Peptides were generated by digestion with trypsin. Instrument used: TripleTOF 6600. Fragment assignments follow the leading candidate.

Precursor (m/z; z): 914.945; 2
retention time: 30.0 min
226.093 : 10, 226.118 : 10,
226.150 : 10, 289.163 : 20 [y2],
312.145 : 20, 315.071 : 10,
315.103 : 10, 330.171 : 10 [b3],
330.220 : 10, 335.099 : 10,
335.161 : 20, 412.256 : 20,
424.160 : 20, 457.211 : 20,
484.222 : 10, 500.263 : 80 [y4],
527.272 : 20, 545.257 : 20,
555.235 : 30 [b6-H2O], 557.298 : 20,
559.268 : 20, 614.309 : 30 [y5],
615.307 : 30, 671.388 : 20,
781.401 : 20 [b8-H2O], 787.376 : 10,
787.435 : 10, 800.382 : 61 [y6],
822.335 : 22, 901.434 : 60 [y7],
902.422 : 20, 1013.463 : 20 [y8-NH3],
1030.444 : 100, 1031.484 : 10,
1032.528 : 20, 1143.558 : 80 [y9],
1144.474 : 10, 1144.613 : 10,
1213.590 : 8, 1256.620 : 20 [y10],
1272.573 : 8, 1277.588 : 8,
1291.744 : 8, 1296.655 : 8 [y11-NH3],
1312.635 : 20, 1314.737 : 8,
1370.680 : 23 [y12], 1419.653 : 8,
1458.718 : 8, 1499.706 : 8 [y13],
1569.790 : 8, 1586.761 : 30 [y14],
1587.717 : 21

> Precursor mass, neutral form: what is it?
1827.875 Da, where the mass equals 2 times (m/z − 1.00728).

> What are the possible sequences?
1. IESEGGLIETWNPNNR	high

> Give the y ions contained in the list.
y2, y4, y5, y6, y7, y9, y10, y12, y13 and y14.